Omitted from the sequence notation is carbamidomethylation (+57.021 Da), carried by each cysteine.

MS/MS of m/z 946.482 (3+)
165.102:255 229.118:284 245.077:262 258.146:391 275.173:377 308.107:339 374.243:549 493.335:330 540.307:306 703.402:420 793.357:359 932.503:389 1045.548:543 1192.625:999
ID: FCSLGLDPITLDEALFNEVTEVVQK
P(correct): 0.90
Intensity explained: 83%
Bond coverage: 7 of 24
Protein match: Sulfolipid biosynthesis protein (SQDB1, B8C7K5)
Protein positions: 401-425
Measured neutral mass: 2836.424 Da
Fragment assignments:
y10	1192.625
y3	374.243
y9	1045.548
y6	703.402
y2-NH3	258.146
y2	275.173
b7	793.357
b2	308.107
PITLD internal	540.307
LD internal	229.118
DE internal	245.077

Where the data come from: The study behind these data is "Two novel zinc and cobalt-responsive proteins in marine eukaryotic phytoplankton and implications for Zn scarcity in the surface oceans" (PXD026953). The study asks how marine diatoms respond at the proteome level to scarce zinc and cobalt, and identifies two Zn/Co responsive proteins (ZCRP-A and ZCRP-B). In this dataset, Thalassiosira pseudonana cultures grown with added zinc (no cobalt) or with a range of added cobalt (no zinc) were analysed by label-free global proteomics. Recorded for this sample: organism: Thalassiosira pseudonana; strain: CCMP1335; material: whole cells; treatment: cobalt added (no zinc); time: log phase; medium: EDTA-buffered trace metal seawater medium. enzyme=trypsin. MS instrument: Q Exactive.